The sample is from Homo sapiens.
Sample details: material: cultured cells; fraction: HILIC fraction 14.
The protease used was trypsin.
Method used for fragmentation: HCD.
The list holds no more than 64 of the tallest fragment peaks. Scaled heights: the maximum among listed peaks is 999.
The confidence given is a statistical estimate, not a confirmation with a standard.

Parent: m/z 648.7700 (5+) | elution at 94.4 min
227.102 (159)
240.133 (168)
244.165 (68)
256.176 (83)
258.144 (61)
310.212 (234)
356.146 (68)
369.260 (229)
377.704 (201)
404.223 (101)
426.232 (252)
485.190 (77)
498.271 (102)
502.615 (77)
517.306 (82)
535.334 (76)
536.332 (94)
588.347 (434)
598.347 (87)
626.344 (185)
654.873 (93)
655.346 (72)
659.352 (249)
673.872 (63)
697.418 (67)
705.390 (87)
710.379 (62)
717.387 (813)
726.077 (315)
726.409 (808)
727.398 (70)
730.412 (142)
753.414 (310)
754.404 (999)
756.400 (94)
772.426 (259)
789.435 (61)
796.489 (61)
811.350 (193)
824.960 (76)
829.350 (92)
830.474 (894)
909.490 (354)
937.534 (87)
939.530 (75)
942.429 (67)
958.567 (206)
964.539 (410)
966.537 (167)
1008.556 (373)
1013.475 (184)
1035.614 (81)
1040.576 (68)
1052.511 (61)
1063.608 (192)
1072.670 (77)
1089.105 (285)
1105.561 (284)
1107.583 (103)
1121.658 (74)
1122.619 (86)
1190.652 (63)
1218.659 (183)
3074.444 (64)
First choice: VRLPC(cam)QPLVPGPELRPSAAELKLEALTQR at M+1 [0.90]
PTMs: carbamidomethylation on C5
Molecular formula: C143H244N42O41S
Theoretical neutral mass: 3237.8020 Da
Intensity explained: 56%
Bond coverage: 14 of 28
Protein match: LIM domain-containing protein 1 (LIMD1, Q9UGP4)
Residues: 427-455
Annotation: y3 +TQR 404.223, y4 +L 517.306, y5 +A 588.347, y6 +E 717.387, y7 +L 830.474, y8 +K 958.567, y9 2+ +L 536.332, y20 3+ 726.077, b2 +VR 256.176, b3 +L 369.260, b5 +PC(cam) 626.344, b6 +Q 754.404, b6 2+ 377.704, b7 2+ +P 426.232, b8 +L 964.539, b9 +V 1063.608, a5 598.347, a6 726.409, a9 1035.614, int. PE 227.102, int. PLV 310.212